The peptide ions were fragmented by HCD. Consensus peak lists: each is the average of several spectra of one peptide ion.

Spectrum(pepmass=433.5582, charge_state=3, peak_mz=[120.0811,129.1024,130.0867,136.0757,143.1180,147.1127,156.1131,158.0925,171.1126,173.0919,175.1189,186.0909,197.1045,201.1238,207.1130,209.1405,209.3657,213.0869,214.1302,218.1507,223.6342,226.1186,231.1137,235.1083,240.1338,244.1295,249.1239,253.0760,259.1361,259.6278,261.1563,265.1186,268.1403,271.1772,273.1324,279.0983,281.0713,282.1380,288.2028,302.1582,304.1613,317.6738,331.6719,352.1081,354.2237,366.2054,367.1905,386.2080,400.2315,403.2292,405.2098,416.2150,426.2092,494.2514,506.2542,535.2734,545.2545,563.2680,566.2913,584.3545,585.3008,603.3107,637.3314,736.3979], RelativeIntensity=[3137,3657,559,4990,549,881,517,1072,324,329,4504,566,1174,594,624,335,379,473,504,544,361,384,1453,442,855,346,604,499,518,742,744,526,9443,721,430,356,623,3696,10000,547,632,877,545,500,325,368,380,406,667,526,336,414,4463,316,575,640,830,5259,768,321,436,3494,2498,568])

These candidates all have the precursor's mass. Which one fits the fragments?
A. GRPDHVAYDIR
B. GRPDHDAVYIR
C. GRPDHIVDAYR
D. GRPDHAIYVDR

Which one? A, GRPDHVAYDIR. Count of matched b and y ions: 12 for A, 8 for B, 6 for C and 6 for D.

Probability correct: 99%
Fragment matches: y1 175.12 | y2 288.20 | y3 403.23 | y4 566.29 | y5 637.33 | y6 736.40 | b2 214.13 | b4 426.21 | b5 563.27 | b5++ 282.14 | b6++ 331.67 | b7++ 367.19 | y1-NH3 158.09 | y2-NH3 271.18 | b2-NH3 197.10 | b5-H2O 545.25 | b5-H2O++ 273.13 | a5 535.27 | internal VA-CO 143.12 | internal VA 171.11 | internal AY-CO 207.11 | internal PD 213.09 | internal AY 235.11 | internal YD 279.10 | internal RPDH 506.25 | immonium Y 136.08